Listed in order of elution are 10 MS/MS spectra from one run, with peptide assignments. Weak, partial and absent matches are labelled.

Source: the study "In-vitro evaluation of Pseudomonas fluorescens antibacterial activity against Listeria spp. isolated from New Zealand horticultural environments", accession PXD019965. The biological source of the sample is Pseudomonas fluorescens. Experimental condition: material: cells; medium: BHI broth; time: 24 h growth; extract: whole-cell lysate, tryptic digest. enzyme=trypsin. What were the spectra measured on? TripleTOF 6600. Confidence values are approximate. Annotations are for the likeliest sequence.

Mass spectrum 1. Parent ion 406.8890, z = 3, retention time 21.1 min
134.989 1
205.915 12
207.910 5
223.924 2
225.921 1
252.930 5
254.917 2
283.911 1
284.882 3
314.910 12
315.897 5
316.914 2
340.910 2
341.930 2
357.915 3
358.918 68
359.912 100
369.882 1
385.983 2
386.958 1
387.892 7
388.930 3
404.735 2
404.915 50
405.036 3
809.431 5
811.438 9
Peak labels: none
Proposed peptides: {"GDTSGKVMKPAK": 0.60, "none of these": 0.40}

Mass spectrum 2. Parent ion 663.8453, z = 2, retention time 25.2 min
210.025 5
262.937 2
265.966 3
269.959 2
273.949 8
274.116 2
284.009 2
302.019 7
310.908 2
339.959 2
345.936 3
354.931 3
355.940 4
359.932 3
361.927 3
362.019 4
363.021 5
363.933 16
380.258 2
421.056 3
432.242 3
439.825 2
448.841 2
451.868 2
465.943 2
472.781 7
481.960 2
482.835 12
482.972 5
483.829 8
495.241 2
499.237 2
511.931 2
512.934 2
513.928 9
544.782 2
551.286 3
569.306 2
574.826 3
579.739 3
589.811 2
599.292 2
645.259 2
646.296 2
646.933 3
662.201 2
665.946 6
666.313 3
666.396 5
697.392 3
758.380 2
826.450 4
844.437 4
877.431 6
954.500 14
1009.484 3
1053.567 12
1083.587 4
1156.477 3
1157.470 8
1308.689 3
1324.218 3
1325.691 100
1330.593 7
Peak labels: 432.242 -> y4, 569.306 -> y5 +H, 697.392 -> y6 +K, 826.450 -> y7 +E, 954.500 -> y9 +GA, 1053.567 -> y10 +V, 758.380 -> b7, 551.286 -> y5-18, 877.431 -> b8-18
Proposed peptides: {"IC[Carbamidomethyl]VGAEKHPTSK": 0.90}
Calculated mass: 1325.6762 Da
Precursor mass error: -0.1 ppm
Order taken from the database: I1-C2, G4-A5, P9-K12

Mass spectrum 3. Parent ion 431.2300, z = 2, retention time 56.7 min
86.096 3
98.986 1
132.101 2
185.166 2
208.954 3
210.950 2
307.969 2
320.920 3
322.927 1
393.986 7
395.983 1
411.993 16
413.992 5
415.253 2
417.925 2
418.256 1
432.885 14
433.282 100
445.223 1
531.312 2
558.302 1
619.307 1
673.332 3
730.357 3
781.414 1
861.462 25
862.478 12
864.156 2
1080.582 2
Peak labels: 132.101 -> y1 +L, 619.307 -> y6, 445.223 -> b4, 558.302 -> b5 +L, 673.332 -> b6 +D, 730.357 -> b7 +G, 86.096 -> L/I immonium
Proposed peptides: {"NKAMLDGL": 0.90}
Calculated mass: 860.4426 Da
Precursor mass error: +3.3 ppm
Order taken from the database: N1-K2, A3-M4

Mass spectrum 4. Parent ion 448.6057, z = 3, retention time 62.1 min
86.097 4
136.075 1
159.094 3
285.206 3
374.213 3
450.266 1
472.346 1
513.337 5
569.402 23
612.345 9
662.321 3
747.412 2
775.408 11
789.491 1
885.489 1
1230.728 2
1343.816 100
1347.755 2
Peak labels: 472.346 -> y4, 569.402 -> y5 +P, 285.206 -> y5^2+, 789.491 -> y7 +GY, 1230.728 -> y11, 612.345 -> b6, 775.408 -> b7 +Y, 747.412 -> a7, 86.097 -> L/I immonium, 136.075 -> Y immonium
Proposed peptides: {"IGREVGYPVIIK": 0.90}
Calculated mass: 1342.7973 Da
Precursor mass error: -1.5 ppm
Order taken from the database: G2-V5, V9-K12

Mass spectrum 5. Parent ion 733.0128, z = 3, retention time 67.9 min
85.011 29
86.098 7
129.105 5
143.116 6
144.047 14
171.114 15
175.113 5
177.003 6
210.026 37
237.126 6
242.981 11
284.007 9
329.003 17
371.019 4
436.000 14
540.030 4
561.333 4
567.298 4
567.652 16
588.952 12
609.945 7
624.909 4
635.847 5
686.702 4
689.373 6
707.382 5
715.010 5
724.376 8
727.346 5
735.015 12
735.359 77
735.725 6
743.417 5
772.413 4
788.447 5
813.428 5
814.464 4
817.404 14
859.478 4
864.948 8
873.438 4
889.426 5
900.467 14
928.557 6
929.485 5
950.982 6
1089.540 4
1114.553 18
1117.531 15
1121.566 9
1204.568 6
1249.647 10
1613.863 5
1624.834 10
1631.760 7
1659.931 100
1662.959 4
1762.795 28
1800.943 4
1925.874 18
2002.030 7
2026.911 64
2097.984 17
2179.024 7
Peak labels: 1117.531 -> y10, 1631.760 -> y15, 1762.795 -> y16 +M, 1925.874 -> y17 +Y, 2026.911 -> y18 +T, 2097.984 -> y19 +A, 171.114 -> b2 +VA, 143.116 -> a2, 727.346 -> p-17^3+, 86.098 -> L/I immonium
Proposed peptides: {"VATYMDVDGKGQDWNLEAGK": 0.90}
Calculated mass: 2196.0157 Da
Precursor mass error: +0.4 ppm
Order taken from the database: D6-K10, G11-K20

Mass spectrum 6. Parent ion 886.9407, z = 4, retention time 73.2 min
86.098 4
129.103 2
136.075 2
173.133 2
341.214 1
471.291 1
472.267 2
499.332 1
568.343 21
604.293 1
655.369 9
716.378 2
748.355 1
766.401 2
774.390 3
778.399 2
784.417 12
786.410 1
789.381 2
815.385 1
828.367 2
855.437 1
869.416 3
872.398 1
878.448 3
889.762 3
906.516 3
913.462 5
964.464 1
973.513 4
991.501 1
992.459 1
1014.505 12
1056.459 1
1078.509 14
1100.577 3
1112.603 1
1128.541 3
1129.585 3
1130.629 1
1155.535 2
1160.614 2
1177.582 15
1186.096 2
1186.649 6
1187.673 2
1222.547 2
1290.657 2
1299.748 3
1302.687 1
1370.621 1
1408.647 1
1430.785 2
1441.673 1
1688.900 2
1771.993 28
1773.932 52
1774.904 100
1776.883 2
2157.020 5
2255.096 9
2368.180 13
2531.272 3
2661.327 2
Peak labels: 471.291 -> y4, 568.343 -> y5 +P, 655.369 -> y6 +S, 784.417 -> y7 +E, 913.462 -> y8 +E, 1014.505 -> y9 +T, 1177.582 -> y10 +Y, 1290.657 -> y11 +I, 786.410 -> b8, 1100.577 -> b11 +SQV, 815.385 -> b16^2+, 1078.509 -> b21^2+, 2255.096 -> b22 +V, 2368.180 -> b23 +I, 2531.272 -> b24 +Y, 129.103 -> y1-18, 766.401 -> y7-18, 855.437 -> b9-18, 86.098 -> L/I immonium, 136.075 -> Y immonium
Proposed peptides: {"KGSSNQLASQVVEEGDRSPADVIYTEESPPLNK": 0.90}
Calculated mass: 3543.7329 Da
Precursor mass error: +0.2 ppm
Order taken from the database: K1-A8, S9-V11, V12-D16, R17-D21, P30-K33

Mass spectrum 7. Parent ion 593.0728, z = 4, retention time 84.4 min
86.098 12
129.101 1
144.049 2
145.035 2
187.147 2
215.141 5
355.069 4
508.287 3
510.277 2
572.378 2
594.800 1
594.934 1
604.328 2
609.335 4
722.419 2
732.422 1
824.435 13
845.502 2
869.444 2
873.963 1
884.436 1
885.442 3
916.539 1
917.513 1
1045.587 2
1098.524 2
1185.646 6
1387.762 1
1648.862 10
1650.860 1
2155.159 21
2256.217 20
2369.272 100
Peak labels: 604.328 -> y6, 732.422 -> y7 +K, 845.502 -> y8 +L, 916.539 -> y9 +A, 1045.587 -> y10 +E, 1387.762 -> y13 +NDL, 824.435 -> y15^2+ +PY, 873.963 -> y16^2+ +V, 2155.159 -> y20, 2256.217 -> y21 +T, 215.141 -> b2 +IT, 722.419 -> b7, 129.101 -> y1-18, 187.147 -> a2, 2369.272 -> p, 86.098 -> L/I immonium
Proposed peptides: {"ITGITHVPYNDLEALKAAVSEK": 0.90}
Calculated mass: 2368.2638 Da
Precursor mass error: -0.7 ppm
Order taken from the database: G3-H6, P8-Y9, N10-L12, A17-K22

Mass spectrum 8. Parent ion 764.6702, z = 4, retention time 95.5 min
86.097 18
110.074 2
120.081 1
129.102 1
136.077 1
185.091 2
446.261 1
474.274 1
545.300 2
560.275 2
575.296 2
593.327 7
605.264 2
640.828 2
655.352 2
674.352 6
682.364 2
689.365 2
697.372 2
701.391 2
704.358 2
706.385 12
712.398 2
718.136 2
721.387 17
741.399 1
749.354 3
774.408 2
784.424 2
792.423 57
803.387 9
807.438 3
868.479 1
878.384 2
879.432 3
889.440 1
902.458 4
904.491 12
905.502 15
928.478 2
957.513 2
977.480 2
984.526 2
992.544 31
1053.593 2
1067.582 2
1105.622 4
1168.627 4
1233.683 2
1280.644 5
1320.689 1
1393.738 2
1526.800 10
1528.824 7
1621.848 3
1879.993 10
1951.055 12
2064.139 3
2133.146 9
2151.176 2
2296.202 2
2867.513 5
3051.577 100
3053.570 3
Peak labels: 446.261 -> y4, 593.327 -> y5 +F, 721.387 -> y6 +Q, 792.423 -> y7 +A, 905.502 -> y8 +I, 992.544 -> y9 +S, 1105.622 -> y10 +L, 1233.683 -> y12 +GA, 1053.593 -> b10, 1168.627 -> b11 +D, 868.479 -> b16^2+, 1879.993 -> b18 +SG, 1951.055 -> b19 +A, 2064.139 -> b20 +L, 2151.176 -> b21 +S, 129.102 -> y1-18, 704.358 -> y6-17, 774.408 -> y7-18, 2133.146 -> b21-18, 1067.582 -> b21-17^2+, 86.097 -> L/I immonium, 120.081 -> F immonium
Proposed peptides: {"ALGELKVNDLDKTPQLSGALSIAQFDLAK": 0.75, "ALGELKVNDLDKTPQISGALSIAQFDLAK": 0.15}
The I/L forms fit the peaks equally well.

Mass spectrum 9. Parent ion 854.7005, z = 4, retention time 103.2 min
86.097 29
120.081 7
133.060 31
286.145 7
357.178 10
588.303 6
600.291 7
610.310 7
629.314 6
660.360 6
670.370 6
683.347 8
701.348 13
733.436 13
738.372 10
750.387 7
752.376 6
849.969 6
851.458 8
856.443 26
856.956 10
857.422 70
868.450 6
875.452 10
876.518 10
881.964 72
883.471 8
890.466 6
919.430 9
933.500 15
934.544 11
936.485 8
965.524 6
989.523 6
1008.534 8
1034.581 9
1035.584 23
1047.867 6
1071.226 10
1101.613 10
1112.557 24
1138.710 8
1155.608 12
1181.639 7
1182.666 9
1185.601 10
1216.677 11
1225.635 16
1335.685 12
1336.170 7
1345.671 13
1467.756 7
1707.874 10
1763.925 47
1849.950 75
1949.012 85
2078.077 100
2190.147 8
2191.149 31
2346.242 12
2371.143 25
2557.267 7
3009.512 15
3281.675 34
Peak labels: 733.436 -> y6, 881.964 -> y15^2+, 588.303 -> y15^3+, 1849.950 -> y16 +S, 1949.012 -> y17 +V, 2078.077 -> y18 +E, 2191.149 -> y19 +L, 600.291 -> b6, 701.348 -> b7 +T, 1112.557 -> b11, 1225.635 -> b12 +L, 1467.756 -> b14 +LE, 286.145 -> b3-18, 357.178 -> b4-18, 683.347 -> b7-18, 86.097 -> L/I immonium, 120.081 -> F immonium
Proposed peptides: {"TTTAPQTPSVQLLEVSPEYAGQRIDNFLLAR": 0.90}
Calculated mass: 3414.7783 Da
Precursor mass error: -1.6 ppm
Order taken from the database: T1-Q6, P8-Q11, P17-D25, N26-R31

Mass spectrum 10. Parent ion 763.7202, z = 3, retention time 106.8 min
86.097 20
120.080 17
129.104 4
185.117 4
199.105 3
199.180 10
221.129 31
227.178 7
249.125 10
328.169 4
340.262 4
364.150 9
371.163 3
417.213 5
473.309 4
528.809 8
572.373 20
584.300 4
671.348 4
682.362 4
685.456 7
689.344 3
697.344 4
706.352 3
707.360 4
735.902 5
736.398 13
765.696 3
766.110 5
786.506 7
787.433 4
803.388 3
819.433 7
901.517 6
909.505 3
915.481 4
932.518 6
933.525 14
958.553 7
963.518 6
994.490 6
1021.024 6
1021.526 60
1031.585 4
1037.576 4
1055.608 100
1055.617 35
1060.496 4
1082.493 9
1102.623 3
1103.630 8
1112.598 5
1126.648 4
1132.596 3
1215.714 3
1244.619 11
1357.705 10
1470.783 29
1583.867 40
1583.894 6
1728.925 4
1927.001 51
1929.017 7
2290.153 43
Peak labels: 706.352 -> y6, 819.433 -> y7 +I, 932.518 -> y8 +I, 1031.585 -> y9 +V, 1102.623 -> y10 +A, 1215.714 -> y11 +L, 963.518 -> y17^2+, 1021.024 -> y18^2+ +D, 249.125 -> b2 +TF, 364.150 -> b3 +D, 129.104 -> y1-18, 915.481 -> y8-17, 221.129 -> a2, 86.097 -> L/I immonium, 120.080 -> F immonium
Proposed peptides: {"TFDPTYGYELAVIIQDGMKK": 0.90}
Calculated mass: 2288.1399 Da
Precursor mass error: -0.5 ppm
Order taken from the database: T1-F2, P4-E9, Q15-K20